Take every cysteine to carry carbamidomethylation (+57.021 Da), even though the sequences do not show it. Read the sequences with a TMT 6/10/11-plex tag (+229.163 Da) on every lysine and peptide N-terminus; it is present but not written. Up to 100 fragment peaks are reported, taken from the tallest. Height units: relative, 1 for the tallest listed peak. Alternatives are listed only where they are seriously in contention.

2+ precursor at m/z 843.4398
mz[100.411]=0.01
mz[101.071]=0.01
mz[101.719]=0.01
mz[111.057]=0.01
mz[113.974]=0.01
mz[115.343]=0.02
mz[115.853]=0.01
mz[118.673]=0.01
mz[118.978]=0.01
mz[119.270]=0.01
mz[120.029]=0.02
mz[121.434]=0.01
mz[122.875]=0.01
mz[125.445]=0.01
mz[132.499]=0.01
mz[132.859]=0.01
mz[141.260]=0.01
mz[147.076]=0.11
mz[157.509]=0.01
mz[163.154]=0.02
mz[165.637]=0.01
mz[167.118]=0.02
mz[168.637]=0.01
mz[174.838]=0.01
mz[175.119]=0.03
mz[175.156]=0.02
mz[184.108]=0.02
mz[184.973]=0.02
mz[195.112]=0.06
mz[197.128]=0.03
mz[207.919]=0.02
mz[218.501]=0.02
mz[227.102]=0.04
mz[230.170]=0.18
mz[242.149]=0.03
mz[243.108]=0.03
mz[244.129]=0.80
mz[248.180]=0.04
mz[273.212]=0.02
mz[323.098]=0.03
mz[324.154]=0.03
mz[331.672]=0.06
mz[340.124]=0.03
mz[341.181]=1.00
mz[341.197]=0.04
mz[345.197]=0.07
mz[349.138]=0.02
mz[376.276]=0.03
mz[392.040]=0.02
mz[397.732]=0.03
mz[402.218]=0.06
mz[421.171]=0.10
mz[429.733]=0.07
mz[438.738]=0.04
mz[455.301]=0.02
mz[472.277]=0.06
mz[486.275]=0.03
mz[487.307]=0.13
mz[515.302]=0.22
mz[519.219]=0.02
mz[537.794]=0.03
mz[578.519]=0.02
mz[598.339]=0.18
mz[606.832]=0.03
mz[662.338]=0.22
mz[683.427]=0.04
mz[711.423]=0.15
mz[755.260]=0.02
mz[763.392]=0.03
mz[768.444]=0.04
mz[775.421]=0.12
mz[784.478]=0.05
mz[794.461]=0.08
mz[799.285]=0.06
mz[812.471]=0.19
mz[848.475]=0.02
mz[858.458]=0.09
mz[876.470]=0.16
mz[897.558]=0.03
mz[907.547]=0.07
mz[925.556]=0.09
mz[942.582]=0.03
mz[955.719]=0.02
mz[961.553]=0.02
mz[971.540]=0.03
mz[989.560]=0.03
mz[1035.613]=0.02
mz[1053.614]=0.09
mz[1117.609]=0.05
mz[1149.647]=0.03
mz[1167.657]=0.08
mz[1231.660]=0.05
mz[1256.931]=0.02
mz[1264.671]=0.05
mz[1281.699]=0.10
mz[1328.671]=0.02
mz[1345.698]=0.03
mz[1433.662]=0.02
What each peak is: 101.071 = imm(Q) | 147.076 = y1 | 167.118 = int PP-CO | 195.112 = int PP | 227.102 = y2-NH3 | 230.170 = tag ion | 242.149 = int LQ | 243.108 = int QN | 244.129 = y2 | 324.154 = y3-NH3 | 341.181 = y3 | 345.197 = b1 | 402.218 = b2 | 487.307 = a3 | 515.302 = b3 | 598.339 = b4-CH4SO | 662.338 = b4 | 711.423 = b5-CH4SO | 775.421 = b5 | 812.471 = b6-CH4SO | 848.475 = a6 | 858.458 = b6-H2O | 876.470 = b6 | 925.556 = b7-CH4SO | 961.553 = a7 | 971.540 = b7-H2O | 989.560 = b7 | 1053.614 = b8-CH4SO | 1117.609 = b8 | 1167.657 = b9-CH4SO | 1231.660 = b9 | 1281.699 = b10-CH4SO | 1328.671 = b10-NH3 | 1345.698 = b10
Sequences that fit:
1. DGLM(+15.99)LTLQNNPPQ (almost certain)
Modified residues: oxidation on M4; Chemical formula: C69[13C]4H121N18[15N]O24S; Monoisotopic mass: 1684.8657 Da; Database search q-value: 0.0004; Order not shown by the fragments: none

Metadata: Proteins were proteolysed with trypsin. Acquired on Orbitrap Fusion Lumos.